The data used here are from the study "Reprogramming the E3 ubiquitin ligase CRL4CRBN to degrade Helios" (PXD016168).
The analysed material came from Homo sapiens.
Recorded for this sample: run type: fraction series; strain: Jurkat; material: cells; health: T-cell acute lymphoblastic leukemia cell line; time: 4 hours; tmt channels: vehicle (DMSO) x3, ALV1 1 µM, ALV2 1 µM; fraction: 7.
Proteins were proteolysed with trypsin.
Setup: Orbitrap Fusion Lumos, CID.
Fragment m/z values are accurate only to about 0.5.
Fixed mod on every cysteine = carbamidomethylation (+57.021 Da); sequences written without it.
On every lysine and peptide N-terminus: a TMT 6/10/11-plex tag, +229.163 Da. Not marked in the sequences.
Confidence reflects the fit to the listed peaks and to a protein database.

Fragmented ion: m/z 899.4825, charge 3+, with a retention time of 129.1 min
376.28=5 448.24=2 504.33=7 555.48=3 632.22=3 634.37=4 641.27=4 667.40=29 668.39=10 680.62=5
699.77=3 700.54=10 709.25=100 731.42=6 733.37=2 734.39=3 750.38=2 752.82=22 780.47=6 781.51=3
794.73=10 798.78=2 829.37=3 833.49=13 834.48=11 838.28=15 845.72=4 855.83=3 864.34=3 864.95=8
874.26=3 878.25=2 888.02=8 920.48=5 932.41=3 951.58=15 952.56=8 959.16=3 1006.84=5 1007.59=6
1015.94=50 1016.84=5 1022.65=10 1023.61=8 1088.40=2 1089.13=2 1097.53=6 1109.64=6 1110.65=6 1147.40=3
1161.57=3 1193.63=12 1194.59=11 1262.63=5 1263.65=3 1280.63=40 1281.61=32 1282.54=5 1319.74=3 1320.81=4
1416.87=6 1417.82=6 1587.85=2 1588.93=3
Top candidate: QQFTVSSGESPPLSAGNIYQK, firm
Modifications: only the fixed ones
Formula: C114[13C]8H192N28[15N]2O38
Calculated mass: 2695.4223 Da
Mass error: +1.3 ppm
Matched intensity: 78%
Bonds covered: 14 of 20
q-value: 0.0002
From protein: WD repeat-containing protein 81 (WDR81, Q562E7)
Location: 1263-1283
Protein's organism: Homo sapiens
Residues whose order the peaks leave open: Q1-T4, G8-E9, P12-L13, G16-N17
Identified fragments: y11^2 709.25; b18^2 1015.94; b10 1280.63; b10+i 1281.61; y3 667.40; y12^2 752.82; y6 951.58; b14^2 838.28; b5 833.49; b9 1193.63; b9+i 1194.59; y3+i 668.39; b13^2 794.73; y7 1022.65; y7+i 1023.61; y6+i 952.56; y2 504.33; y11+i 1417.82; y8 1109.64; b7 1007.59; y4 780.47; y11 1416.87; y1 376.28; b10-H2O 1262.63; b6 920.48; b4 734.39; y10 1319.74; y8^2 555.48; b17^2 959.16; y16^2 932.41; b13+i 1588.93; y4+i 781.51; b13 1587.85